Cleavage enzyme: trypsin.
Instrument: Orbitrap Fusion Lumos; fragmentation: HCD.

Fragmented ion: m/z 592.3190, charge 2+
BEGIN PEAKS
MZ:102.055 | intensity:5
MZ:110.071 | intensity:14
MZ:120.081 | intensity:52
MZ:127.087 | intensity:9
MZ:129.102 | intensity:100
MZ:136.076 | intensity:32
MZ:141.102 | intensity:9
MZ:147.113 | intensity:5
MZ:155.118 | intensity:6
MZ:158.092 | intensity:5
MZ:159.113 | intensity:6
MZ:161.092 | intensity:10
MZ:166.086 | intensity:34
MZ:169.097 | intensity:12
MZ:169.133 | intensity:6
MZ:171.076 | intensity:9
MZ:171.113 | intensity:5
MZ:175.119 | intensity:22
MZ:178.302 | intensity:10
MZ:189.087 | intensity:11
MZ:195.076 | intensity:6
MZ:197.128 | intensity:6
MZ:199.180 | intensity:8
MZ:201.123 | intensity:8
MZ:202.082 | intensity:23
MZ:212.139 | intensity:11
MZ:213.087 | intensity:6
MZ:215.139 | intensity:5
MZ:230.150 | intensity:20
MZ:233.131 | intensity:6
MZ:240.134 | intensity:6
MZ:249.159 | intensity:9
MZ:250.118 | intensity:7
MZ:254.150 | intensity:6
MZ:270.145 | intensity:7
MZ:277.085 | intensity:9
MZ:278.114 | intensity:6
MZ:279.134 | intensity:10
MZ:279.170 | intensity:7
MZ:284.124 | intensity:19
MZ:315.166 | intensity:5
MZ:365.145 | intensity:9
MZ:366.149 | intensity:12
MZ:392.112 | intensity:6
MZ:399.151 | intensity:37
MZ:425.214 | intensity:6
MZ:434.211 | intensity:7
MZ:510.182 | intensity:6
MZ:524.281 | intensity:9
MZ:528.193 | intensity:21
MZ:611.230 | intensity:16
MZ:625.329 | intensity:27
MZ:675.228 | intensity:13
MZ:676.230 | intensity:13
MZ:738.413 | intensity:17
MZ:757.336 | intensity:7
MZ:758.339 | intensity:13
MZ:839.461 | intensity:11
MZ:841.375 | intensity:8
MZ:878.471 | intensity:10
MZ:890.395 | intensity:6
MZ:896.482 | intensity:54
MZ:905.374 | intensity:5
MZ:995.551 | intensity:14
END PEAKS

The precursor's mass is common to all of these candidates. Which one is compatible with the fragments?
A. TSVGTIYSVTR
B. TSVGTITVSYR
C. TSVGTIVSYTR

Candidate B, TSVGTITVSYR. For the b and y ions, the match counts are 7 for A, 9 for B and 7 for C.

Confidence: firm, 99%
Fragment ions:
immonium Y: 136.08
y1-NH3: 158.09
a2: 161.09
b2-H2O: 171.08
y1: 175.12
b2: 189.09
b3-H2O: 270.15
y3: 425.21
y4: 524.28
y5: 625.33
y6: 738.41
y7: 839.46
y8-H2O: 878.47
y8: 896.48
y9: 995.55